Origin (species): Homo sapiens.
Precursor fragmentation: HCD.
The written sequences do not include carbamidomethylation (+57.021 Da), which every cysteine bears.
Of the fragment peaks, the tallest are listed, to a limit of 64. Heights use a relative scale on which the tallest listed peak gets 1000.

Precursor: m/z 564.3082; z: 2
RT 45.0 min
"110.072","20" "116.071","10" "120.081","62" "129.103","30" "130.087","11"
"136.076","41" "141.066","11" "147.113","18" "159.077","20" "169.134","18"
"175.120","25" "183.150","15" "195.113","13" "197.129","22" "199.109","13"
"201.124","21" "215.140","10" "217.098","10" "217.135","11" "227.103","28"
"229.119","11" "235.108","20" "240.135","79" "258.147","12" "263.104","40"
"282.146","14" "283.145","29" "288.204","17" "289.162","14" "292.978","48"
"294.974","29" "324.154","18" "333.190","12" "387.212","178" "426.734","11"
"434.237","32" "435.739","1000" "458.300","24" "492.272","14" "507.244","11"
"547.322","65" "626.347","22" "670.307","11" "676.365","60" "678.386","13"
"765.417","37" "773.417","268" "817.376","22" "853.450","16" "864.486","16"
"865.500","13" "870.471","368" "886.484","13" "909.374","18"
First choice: ASVPPELTASR (prob. 99%)
Theoretical neutral mass: 1126.5982 Da | Precursor error: +3.2 ppm | Cleavages seen: 8 of 10 | Protein's organism: Homo sapiens | Observed mass: 1126.602 Da | Residues whose order the peaks leave open: A1-S2, A9-S10
Assignments:
* 175.120 = y(1)
* 333.190 = y(3)
* 434.237 = y(4)
* 547.322 = y(5)
* 676.365 = y(6)
* 773.417 = y(7)
* 387.212 = y(7)^2
* 870.471 = y(8)
* 435.739 = y(8)^2
* 159.077 = b(2)
* 258.147 = b(3)
* 853.450 = y(8)-NH3
* 426.734 = y(8)-H2O^2
* 141.066 = b(2)-H2O
* 240.135 = b(3)-H2O
* 169.134 = internal VP-CO
* 195.113 = internal PP
* 197.129 = internal VP
* 199.109 = internal PE-CO
* 215.140 = internal LT
* 227.103 = internal PE
* 324.154 = internal PPE